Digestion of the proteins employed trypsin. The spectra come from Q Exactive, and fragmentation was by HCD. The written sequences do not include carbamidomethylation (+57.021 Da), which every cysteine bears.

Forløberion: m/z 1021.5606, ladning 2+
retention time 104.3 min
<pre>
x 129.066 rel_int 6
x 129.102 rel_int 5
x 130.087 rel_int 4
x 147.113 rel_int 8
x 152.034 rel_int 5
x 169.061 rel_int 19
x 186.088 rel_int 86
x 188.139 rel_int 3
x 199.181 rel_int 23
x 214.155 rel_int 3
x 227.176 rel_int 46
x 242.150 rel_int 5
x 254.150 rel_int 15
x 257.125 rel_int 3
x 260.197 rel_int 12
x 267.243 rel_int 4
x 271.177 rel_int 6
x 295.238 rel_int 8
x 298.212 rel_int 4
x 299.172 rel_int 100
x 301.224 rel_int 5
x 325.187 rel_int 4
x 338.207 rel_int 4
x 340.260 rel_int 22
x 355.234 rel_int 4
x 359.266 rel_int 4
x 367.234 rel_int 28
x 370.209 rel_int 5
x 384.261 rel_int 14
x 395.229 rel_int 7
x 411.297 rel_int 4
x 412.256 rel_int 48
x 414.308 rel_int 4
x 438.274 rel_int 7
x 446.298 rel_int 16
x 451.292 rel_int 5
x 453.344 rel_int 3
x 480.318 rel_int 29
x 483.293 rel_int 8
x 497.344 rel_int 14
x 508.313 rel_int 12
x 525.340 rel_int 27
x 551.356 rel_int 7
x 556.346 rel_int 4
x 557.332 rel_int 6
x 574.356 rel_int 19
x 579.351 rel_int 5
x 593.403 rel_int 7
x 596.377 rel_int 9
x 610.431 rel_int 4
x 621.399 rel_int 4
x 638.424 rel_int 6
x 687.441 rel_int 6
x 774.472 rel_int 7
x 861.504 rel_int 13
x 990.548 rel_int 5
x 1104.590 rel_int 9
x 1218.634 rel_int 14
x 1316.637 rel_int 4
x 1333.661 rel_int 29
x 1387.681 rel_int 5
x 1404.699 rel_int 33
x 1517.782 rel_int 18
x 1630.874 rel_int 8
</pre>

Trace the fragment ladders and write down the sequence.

Precursor m/z 1021.5606 at 2+ works out to 2041.107 Da neutral mass.

y series | from C-terminus | start H2O + H+ (19.018):
y1 147.113: +128.095 = K
y2 260.197: +113.084 = L/I
y3 359.266: +99.069 = V
y4 446.298: +87.032 = S
y5 574.356: +128.058 = Q
y6 687.441: +113.085 = L/I
y7 774.472: +87.031 = S
y8 861.504: +87.032 = S
y9 990.548: +129.044 = E
y10 1104.590: +114.042 = N
y11 1218.634: +114.044 = N
y12 1333.661: +115.027 = perhaps D
y13 1404.699: +71.038 = A
y14 1517.782: +113.083 = L/I
y15 1630.874: +113.092 = L/I
What remains between the final y ion and the whole peptide (MH+)? 411.24 = a gap (residues unknown)

b series, N-terminal end first, starting from the mass of a proton (1.007):
b2 186.088: +185.081 = possibly A + N, or G + Q
b3 299.172: +113.084 = L/I
b4 412.256: +113.084 = L/I
b5 525.340: +113.084 = L/I
b6 638.424: +113.084 = L/I

Result: {185.081}LLLLA{115.027}NNESSLQSVLK, incomplete where a mass is shown. Each L may be isoleucine.

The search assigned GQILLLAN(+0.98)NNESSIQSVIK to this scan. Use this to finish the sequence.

GQ weighs 185.080, for the gap of 185.081.
N(+0.98) weighs 115.027, for the gap of 115.027.
Whole peptide: calculated 2041.106 Da, measured 2041.107.

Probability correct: 95%
Fragment assignments: 129.102 y1-H2O, 130.087 y1-NH3, 147.113 y1, 169.061 b2-NH3, 186.088 b2, 199.181 int. IL-CO, 214.155 int. QI-CO, 227.176 int. IL, 242.150 int. QI, 260.197 y2, 271.177 a3, 298.212 int. LLA, 299.172 b3, 340.260 int. ILL, 355.234 int. QIL, 359.266 y3, 384.261 a4, 395.229 b4-NH3, 411.297 int. LLLA, 412.256 b4, 446.298 y4, 453.344 int. ILLL, 497.344 a5, 508.313 b5-NH3, 525.340 b5, 556.346 y5-H2O, 557.332 y5-NH3, 574.356 y5, 610.431 a6, 621.399 b6-NH3, 638.424 b6, 687.441 y6, 774.472 y7, 861.504 y8, 990.548 y9, 1104.590 y10, 1218.634 y11, 1316.637 y12-NH3, 1333.661 y12, 1387.681 y13-NH3, 1404.699 y13, 1517.782 y14, 1630.874 y15